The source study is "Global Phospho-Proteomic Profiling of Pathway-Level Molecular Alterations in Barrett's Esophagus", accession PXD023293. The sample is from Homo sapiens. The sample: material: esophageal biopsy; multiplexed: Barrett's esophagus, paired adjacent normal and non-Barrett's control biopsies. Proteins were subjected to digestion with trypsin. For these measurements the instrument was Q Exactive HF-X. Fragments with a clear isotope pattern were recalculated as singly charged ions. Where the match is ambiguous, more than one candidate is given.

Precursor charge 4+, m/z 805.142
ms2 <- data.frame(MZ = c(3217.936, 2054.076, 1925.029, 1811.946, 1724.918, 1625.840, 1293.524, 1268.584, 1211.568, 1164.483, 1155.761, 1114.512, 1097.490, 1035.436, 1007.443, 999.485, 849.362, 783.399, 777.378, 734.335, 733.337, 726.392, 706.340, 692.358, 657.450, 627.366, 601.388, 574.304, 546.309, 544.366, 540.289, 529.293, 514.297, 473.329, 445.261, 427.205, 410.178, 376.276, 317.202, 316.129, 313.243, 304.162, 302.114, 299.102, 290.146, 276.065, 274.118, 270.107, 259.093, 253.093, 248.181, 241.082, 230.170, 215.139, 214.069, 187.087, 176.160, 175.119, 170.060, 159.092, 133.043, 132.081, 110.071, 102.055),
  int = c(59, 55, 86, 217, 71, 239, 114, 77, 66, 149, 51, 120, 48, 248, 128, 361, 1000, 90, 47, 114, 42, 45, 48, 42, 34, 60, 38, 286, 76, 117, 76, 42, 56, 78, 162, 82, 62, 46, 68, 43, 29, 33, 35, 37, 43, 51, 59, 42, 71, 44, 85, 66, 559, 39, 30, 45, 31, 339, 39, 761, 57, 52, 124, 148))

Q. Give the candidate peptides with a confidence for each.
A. (tmt)-SQEC(cam)DWEEISVK(tmt)GPN(deam)GESSVIHDR
Est. probability: 99%

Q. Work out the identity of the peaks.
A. 175.119 -> y(1), 290.146 -> y(2), 427.205 -> y(3), 540.289 -> y(4), 726.392 -> y(6), 999.485 -> y(9), 1114.512 -> y(10), 1211.568 -> y(11), 1268.584 -> y(12), 1625.840 -> y(13), 1724.918 -> y(14), 1811.946 -> y(15), 1925.029 -> y(16), 2054.076 -> y(17), 317.202 -> b(1), 445.261 -> b(2), 574.304 -> b(3), 734.335 -> b(4), 849.362 -> b(5), 1035.436 -> b(6), 1164.483 -> b(7), 1293.524 -> b(8), 410.178 -> y(3)-NH3, 1097.490 -> y(10)-NH3, 546.309 -> a(3), 706.340 -> a(4), 1007.443 -> a(6), 241.082 -> internal EE-H2O, 253.093 -> internal HD, 259.093 -> internal EE, 270.107 -> internal GPN(deam), 274.118 -> internal DW-CO, 276.065 -> internal C(cam)D, 302.114 -> internal DW, 316.129 -> internal WE, 544.366 -> internal SVK(tmt), 601.388 -> internal SVK(tmt)G, 627.366 -> internal K(tmt)GPN(deam), 657.450 -> internal ISVK(tmt), 102.055 -> immonium E, 110.071 -> immonium H, 133.043 -> immonium C(cam), 159.092 -> immonium W, 230.170 -> intact tag

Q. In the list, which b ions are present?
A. b1, b2, b3, b4, b5, b6, b7 and b8.